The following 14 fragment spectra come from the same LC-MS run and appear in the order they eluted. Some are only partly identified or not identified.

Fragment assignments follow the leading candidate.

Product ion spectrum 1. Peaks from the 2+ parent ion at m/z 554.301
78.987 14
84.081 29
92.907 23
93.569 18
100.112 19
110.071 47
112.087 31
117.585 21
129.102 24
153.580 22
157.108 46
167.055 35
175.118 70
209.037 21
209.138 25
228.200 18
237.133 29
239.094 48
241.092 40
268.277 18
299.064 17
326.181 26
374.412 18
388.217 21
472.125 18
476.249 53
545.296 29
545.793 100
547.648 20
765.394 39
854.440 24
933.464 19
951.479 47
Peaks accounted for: 175.118 y1 +R | 854.440 y9 | 476.249 y10(2+) +P | 765.394 b8 | 157.108 y1-H2O | 326.181 y3-NH3 | 237.133 b2-NH3 | 545.296 prec-H2O(2+) | 545.793 prec-NH3(2+) | 112.087 imm(R-NH3)
Proposed sequence: RPPASQGAPAR
Match probability: 75%

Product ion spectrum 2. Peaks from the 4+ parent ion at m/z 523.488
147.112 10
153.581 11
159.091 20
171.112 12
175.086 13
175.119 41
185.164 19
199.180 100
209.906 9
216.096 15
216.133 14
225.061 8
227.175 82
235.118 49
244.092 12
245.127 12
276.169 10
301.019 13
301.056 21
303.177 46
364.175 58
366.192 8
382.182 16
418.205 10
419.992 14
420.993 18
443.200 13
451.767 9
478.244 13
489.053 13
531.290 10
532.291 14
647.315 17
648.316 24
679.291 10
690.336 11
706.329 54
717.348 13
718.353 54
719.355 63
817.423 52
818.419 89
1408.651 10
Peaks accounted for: 175.119 y1 +R | 276.169 y2 +T | 706.329 y5 +PM[+15.9949]W | 235.118 b2 +HP | 382.182 b3 +F | 364.175 b3-H2O | 679.291 b5-H2O | 159.091 imm(W)
Proposed sequence: HPFWEETNESKPM[+15.9949]WTR
Match probability: 90%
Bonds covered: 5 of 15; Residues the ladder does not order: H1-P2, W4-K11, P12-W14

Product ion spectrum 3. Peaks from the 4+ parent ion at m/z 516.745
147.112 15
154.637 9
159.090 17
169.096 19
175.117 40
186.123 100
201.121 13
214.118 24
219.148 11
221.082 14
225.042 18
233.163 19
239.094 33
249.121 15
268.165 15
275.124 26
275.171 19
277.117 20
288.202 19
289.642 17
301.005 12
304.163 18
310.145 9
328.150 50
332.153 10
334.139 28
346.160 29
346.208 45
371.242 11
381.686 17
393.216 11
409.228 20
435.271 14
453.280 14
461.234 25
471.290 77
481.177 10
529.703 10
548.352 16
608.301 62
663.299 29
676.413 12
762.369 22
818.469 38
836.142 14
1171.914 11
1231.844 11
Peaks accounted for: 147.112 y1 +K | 275.171 y3 +GA | 346.208 y4 +A | 461.234 y5 +D | 608.301 y6 +F | 275.124 b2 +HH | 346.160 b3 +A | 663.299 b6 +PYG | 332.153 b6(2+) | 762.369 b7 +V | 381.686 b7(2+) | 201.121 y2-NH3 | 328.150 b3-H2O | 304.163 int(GVF) | 334.139 int(FEG)
Proposed sequence: HHAPYGVFEGM[+15.9949]TIFDAGAK
Match probability: 99%
Bonds covered: 9 of 18; Residues the ladder does not order: P4-G6, F8-I13, G17-A18

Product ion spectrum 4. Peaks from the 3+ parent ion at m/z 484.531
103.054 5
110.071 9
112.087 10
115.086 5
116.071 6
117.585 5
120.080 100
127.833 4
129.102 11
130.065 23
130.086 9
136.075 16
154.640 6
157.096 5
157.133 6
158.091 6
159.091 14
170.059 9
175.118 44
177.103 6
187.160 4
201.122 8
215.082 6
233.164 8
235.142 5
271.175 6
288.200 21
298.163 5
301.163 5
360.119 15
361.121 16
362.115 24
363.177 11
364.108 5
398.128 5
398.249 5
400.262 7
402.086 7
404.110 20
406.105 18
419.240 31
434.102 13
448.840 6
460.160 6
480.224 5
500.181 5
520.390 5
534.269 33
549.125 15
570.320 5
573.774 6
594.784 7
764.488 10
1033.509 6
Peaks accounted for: no assignments
Proposed sequence: not identified

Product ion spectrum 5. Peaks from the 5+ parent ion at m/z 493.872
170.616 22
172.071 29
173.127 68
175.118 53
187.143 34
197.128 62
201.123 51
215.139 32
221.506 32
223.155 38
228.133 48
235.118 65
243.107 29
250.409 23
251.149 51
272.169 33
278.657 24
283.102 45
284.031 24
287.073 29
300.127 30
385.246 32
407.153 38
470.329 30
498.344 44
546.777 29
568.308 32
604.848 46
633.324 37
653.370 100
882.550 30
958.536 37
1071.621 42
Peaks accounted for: no assignments
Proposed sequence: unassigned

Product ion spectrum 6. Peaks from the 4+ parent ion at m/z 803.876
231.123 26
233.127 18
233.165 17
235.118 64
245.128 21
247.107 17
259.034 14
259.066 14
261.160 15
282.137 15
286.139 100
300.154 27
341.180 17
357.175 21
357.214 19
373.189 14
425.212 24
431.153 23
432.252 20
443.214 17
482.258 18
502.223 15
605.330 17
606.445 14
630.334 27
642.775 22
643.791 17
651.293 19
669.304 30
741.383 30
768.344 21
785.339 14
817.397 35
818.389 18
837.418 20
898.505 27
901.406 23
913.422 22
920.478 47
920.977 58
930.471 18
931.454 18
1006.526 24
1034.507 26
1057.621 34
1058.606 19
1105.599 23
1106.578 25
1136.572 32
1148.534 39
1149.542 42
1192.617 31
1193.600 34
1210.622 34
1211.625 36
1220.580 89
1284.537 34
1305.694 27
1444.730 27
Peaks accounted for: 432.252 y4 | 741.383 y7 +PPD | 901.406 y8 +C[+57.0215] | 1284.537 y11 +HMD | 642.775 y11(2+) | 785.339 y13(2+) +WV | 669.304 b5-H2O | 913.422 b7-H2O | 643.791 b10-NH3(2+)
Proposed sequence: EYEKHPFPFQQLVWVHMDC[+57.0215]PPDGSLR
Match probability: 60%

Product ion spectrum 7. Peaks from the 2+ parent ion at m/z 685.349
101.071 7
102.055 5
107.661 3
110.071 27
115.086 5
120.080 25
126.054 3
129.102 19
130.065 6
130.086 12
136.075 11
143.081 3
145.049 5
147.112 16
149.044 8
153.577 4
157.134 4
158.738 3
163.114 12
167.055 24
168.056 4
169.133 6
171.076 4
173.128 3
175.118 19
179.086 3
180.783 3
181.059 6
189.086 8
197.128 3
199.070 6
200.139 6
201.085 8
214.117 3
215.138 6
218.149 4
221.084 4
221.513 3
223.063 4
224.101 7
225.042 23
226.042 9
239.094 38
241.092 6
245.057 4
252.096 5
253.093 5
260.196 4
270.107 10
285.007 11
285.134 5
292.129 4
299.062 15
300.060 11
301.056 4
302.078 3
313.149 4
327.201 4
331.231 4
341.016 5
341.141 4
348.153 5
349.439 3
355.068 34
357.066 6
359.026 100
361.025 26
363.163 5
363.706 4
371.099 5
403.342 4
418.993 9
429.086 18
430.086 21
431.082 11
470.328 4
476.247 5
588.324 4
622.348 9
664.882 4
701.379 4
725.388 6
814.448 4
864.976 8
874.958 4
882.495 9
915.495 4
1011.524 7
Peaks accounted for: 147.112 y1 +K | 260.196 y2 +I | 331.231 y3 +A | 622.348 y5 +YQ | 882.495 y7 +FL | 1011.524 y8 +E | 129.102 y1-H2O | 130.086 y1-NH3 | 199.070 b2-H2O | 270.107 b3-H2O | 341.141 b4-H2O | 102.055 a1 | 189.086 a2 | 101.071 imm(Q) | 120.080 imm(F) | 136.075 imm(Y)
Proposed sequence: ESAAEFLYQAIK
Match probability: 70%

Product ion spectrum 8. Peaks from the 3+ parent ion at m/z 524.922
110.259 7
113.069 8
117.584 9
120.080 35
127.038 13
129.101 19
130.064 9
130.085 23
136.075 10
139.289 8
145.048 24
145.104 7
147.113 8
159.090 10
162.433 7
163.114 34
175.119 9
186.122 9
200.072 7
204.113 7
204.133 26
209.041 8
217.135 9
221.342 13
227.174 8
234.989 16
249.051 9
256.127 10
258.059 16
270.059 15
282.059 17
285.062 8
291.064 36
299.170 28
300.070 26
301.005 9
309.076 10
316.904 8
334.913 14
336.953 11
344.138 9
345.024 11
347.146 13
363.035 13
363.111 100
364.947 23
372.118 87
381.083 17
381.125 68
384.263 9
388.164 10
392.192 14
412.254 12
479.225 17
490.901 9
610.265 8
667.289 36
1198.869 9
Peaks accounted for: 147.113 y1 +K | 204.133 y2 +G | 392.192 y4 +GM | 479.225 y5 +S | 610.265 y6 +M | 667.289 y7 +G | 129.101 y1-H2O | 130.085 y1-NH3 | 186.122 y2-H2O | 256.127 b3-H2O | 120.080 imm(F)
Proposed sequence: TTALGFAMIGMSGMGK
Match probability: 90%
Bonds covered: 6 of 15; Protein's organism: Nitrospira moscoviensis; Residues the ladder does not order: T1-I9, G13-M14

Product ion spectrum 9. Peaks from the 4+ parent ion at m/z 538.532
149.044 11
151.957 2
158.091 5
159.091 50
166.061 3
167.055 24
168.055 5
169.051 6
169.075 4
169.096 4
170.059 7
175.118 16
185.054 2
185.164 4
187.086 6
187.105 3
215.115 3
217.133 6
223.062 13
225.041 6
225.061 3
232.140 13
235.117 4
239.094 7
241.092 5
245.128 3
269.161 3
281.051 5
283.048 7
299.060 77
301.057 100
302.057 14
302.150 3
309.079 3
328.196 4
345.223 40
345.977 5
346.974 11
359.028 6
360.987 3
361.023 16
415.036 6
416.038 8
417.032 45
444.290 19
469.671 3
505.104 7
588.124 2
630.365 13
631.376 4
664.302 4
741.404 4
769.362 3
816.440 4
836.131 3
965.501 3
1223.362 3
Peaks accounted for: 175.118 y1 +R | 232.140 y2 +G | 345.223 y3 +I | 444.290 y4 +V | 630.365 y5 +W | 664.302 b6 | 158.091 y1-NH3 | 215.115 y2-NH3 | 328.196 y3-NH3 | 741.404 y6-H2O | 187.105 a2 | 302.150 int(PFG) | 159.091 imm(W)
Proposed sequence: VDNPHTKPFGLWEWVIGR
Match probability: 90%
Bonds covered: 6 of 17; Protein's organism: Nitrospira moscoviensis; Residues the ladder does not order: V1-T6, K7-E13

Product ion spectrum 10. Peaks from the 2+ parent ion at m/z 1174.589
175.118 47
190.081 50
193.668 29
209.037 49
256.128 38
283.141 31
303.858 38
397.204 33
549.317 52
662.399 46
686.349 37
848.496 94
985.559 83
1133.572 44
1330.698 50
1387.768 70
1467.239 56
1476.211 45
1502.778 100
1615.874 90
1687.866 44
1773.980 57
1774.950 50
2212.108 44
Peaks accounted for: 175.118 y1 +R | 549.317 y4 +QVF | 662.399 y5 +L | 848.496 y7 +SV | 985.559 y8 +H | 1387.768 y12 | 1502.778 y13 +D | 1615.874 y14 +L | 1773.980 y16 +SA | 256.128 int(TGP)
Proposed sequence: MTGPTSSALDTSTLHSVLQVFR
Match probability: 90%
Bonds covered: 9 of 21; Protein's organism: Nitrospira moscoviensis; Residues the ladder does not order: M1-S6, S7-A8, T11-L14, S16-V17, Q19-F21

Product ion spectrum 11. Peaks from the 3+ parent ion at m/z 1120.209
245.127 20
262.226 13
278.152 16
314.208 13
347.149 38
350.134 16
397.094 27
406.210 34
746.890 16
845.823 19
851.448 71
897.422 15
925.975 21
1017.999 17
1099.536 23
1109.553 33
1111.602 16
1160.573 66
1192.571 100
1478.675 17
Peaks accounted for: no assignments
Proposed sequence: no peptide assigned

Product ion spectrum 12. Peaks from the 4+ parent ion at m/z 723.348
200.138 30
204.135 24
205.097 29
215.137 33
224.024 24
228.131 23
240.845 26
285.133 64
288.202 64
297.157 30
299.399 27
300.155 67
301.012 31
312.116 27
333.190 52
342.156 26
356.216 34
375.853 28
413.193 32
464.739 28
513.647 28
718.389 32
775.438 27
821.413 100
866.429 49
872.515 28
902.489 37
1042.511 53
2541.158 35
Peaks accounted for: 333.190 y2 +WK | 902.489 y8 | 285.133 b2 +FH | 342.156 b3 +G | 413.193 b4 +A
Proposed sequence: FHGAPTLVLYHADC[+57.0215]SDGFGAAWAIWK
Match probability: 60%

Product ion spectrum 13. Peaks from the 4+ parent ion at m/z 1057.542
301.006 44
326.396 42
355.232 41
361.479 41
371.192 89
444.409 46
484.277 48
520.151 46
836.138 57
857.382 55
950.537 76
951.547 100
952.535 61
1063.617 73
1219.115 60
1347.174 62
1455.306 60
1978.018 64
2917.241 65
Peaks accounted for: no assignments
Proposed sequence: no peptide assigned

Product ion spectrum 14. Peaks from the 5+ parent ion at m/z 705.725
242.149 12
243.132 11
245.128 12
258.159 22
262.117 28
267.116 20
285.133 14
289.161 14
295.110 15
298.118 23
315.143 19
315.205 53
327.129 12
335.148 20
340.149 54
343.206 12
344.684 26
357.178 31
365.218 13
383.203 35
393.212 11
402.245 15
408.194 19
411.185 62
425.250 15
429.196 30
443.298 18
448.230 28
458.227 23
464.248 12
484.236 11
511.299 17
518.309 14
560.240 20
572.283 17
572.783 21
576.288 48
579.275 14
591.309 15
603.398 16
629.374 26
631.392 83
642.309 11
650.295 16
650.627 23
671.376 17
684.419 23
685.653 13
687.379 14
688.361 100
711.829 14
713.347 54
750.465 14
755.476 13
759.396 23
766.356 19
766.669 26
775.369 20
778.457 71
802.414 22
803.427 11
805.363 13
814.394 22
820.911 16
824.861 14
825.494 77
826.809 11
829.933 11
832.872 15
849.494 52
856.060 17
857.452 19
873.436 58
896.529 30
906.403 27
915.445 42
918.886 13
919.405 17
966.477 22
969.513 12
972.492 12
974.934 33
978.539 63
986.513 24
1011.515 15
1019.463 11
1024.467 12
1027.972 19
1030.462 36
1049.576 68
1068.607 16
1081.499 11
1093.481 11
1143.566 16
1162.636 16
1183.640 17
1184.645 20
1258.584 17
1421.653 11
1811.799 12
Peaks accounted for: 335.148 y2 +C[+57.0215]R | 448.230 y3 +I | 576.288 y4 +Q | 713.347 y5 +H | 357.178 y5(2+) | 814.394 y6 +T | 915.445 y7 +T | 458.227 y7(2+) | 1030.462 y8 +D | 1143.566 y9 +L | 572.283 y9(2+) | 1258.584 y10 +D | 1421.653 y11 +Y | 832.872 y13(2+) +QD | 1811.799 y14 +F | 906.403 y14(2+) | 974.934 y15(2+) +H | 650.295 y15(3+) | 1024.467 y16(2+) +V | 775.369 y18(3+) +YL | 243.132 b2 +EI | 429.196 b4 +DA | 560.240 b5 +M | 340.149 b3-H2O | 411.185 b4-H2O | 408.194 int(MYL) | 642.309 int(PVWQM) | 572.783 y9(2+) 13C | 650.627 y15(3+) 13C
Proposed sequence: EIDAMPVWQMYLVHFQDYDLDTTHQIC[+57.0215]R
Match probability: 99%
Bonds covered: 18 of 27; Protein's organism: Nitrospira moscoviensis; Residues the ladder does not order: E1-I2, D3-A4, P6-M10, Y11-L12, Q16-D17, C27-R28

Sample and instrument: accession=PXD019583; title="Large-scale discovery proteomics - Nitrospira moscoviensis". The sample was taken from Nitrospira moscoviensis. Experimental condition: run type: fraction series; strain: M-1; genome: NZ_CP011801.1; material: cells; medium: NOB mineral salts medium with nitrite; setting: membrane bioreactor, steady state; extract: soluble protein fraction, high pH reversed-phase fractionated; fraction: high pH fraction 8. The enzyme used for digestion was trypsin. Instrument | Q Exactive.